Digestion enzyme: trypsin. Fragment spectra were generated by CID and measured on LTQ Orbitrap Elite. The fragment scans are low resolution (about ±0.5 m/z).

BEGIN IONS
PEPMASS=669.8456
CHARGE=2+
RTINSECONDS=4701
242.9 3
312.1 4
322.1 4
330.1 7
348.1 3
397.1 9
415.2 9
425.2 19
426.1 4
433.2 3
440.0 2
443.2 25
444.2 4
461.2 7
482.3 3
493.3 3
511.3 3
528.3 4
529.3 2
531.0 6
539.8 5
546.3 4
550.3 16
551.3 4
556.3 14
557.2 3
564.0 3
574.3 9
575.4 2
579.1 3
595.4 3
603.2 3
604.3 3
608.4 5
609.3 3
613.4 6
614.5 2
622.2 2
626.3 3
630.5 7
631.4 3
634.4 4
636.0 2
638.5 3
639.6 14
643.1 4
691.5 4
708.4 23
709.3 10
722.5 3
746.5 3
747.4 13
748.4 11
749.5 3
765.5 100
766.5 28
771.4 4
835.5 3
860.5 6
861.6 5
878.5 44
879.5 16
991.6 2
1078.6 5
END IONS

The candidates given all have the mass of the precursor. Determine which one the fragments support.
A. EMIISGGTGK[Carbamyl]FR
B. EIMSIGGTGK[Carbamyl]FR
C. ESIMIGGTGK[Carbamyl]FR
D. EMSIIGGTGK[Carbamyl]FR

Answer D: EMSIIGGTGK[Carbamyl]FR. The matched b and y ions number 9 for A, 11 for B, 11 for C and 14 for D.

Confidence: fairly confident
Ion assignments: y2 +FR at 322.1; y3 +K[Carbamyl] at 493.3; y4 +G at 550.3; y6 +GT at 708.4; y7 +G at 765.5; y8 +I at 878.5; y9 +I at 991.6; y10 +S at 1078.6; y10(2+) at 539.8; b3 +EMS at 348.1; b4 +I at 461.2; b5 +I at 574.3; y5-NH3 at 634.4; y7-H2O at 747.4; y8-H2O at 860.5; b3-H2O at 330.1; b4-H2O at 443.2; b5-H2O at 556.3; b6-H2O at 613.4; b8-H2O at 771.4; a4 at 433.2; a5 at 546.3; y4+i at 551.3; b5-H2O+i at 557.2; b5+i at 575.4; b6-H2O+i at 614.5; y6+i at 709.3; y7+i at 766.5; y8+i at 879.5